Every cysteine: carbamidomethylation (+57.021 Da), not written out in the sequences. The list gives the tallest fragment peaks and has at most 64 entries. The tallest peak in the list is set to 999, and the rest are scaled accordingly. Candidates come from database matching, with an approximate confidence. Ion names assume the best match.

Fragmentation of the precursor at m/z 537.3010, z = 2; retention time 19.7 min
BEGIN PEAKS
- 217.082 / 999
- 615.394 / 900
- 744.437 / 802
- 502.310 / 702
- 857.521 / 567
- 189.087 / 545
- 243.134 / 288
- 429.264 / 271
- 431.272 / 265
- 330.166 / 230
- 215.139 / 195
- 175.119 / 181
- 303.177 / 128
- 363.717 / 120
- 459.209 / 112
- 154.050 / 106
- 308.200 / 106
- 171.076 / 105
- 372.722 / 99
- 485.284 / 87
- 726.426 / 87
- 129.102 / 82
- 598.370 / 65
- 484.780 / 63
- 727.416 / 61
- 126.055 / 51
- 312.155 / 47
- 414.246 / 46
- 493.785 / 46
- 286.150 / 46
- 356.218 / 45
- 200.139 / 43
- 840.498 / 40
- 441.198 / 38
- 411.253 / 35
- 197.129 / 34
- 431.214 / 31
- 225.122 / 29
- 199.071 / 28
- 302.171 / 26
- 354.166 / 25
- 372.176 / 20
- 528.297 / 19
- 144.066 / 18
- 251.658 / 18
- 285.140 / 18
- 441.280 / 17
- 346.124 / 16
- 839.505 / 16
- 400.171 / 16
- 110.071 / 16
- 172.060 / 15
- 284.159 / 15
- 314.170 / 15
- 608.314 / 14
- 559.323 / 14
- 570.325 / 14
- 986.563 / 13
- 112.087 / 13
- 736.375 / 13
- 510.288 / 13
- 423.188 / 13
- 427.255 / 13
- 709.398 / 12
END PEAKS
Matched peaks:
175.12  y1
303.18  y2
431.27  y3
502.31  y4
251.66  y4++
615.39  y5
308.20  y5++
744.44  y6
372.72  y6++
857.52  y7
429.26  y7++
986.56  y8
493.79  y8++
217.08  b2
330.17  b3
459.21  b4
286.15  y2-NH3
414.25  y3-NH3
485.28  y4-NH3
598.37  y5-NH3
726.43  y6-H2O
727.42  y6-NH3
363.72  y6-H2O++
839.51  y7-H2O
840.50  y7-NH3
484.78  y8-H2O++
199.07  b2-H2O
312.16  b3-H2O
441.20  b4-H2O
189.09  a2
302.17  a3
431.21  a4
528.30  parent-H2O++
200.14  internal AK
215.14  internal EL-CO
225.12  internal EL-H2O
243.13  internal EL
314.17  internal ELA
354.17  internal ELE-H2O
356.22  internal LEL
372.18  internal ELE
427.26  internal LELA
441.28  internal LAKQ
112.09  immonium R-NH3
Possible sequences: {"SELELAKQR": "confident"}
PTMs: none
Chemical formula: C45H80N14O16
Calculated mass: 1072.5877 Da
Share of listed intensity explained: 92%
Observed mass: 1072.587 Da

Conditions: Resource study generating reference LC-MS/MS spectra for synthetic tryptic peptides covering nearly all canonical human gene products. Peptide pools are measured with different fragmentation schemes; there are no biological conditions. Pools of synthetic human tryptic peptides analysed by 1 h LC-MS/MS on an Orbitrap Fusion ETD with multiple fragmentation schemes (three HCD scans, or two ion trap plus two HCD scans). Conditions of this sample: run type: standard. The fragments were produced by HCD. Origin: chemical peptide synthesis.